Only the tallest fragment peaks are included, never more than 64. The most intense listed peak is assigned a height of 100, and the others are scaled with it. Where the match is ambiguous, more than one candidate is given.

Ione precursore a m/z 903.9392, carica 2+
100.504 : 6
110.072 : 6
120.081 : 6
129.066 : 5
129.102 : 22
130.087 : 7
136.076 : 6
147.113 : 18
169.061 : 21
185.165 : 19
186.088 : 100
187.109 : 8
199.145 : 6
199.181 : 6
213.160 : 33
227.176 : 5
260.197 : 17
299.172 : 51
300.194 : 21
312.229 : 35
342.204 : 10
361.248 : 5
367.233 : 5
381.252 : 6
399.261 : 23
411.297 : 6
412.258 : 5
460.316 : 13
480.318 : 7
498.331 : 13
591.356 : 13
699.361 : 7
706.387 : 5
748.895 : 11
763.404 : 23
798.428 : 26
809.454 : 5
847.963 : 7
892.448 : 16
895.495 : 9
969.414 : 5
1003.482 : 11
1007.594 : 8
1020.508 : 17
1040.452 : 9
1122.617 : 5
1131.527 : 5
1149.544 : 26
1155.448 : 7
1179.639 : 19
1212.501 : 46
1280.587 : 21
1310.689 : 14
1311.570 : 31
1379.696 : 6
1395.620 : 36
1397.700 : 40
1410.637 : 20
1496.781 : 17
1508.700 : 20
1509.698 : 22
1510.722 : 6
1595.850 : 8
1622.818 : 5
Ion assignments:
186.088 → b2
299.172 → b3
1395.620 → y12
1149.544 → y10
763.404 → y7
1509.698 → y13 isotope
129.102 → y1-H2O
169.061 → b2-NH3
1280.587 → y11
1508.700 → y13
147.113 → y1
260.197 → y2
1020.508 → y9
892.448 → y8
591.356 → y5
460.316 → y4
1003.482 → y9-NH3
342.204 → int. ILD
130.087 → y1-NH3
199.181 → int. IL-CO
706.387 → y6
227.176 → int. IL
1131.527 → y10-H2O
412.258 → b4
Peptide: GQILDMEQEGDMSIIK (99%)
Molecular formula: C75H127N19O28S2
Intensity explained: 48%
Backbone bonds with an ion: 13 of 15
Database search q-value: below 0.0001
Taxon: Methanococcus maripaludis
Precursor neutral mass: 1805.864 Da
Residues whose order the peaks leave open: G1-Q2, S13-I14
Likely also present: IVVVSMGDVVRYETLK (2+), giving b2 213.160, b3 312.229, y3 361.248, b4 411.297, b5 498.331, y6 809.454, y8 1007.594, y9 1122.617, y10 1179.639, y11 1310.689, y13 1496.781, y14 1595.850

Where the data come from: The study's record names Nitratidesulfovibrio vulgaris str. Hildenborough and Methanococcus maripaludis S2. Recorded for this sample: treatment: monoculture; material: whole cells; medium: CCMA medium, anaerobic, 37 °C; time: stationary phase. Enzymatic digestion was performed using trypsin. Mass spectrometer Orbitrap Exploris 480, fragmentation HCD.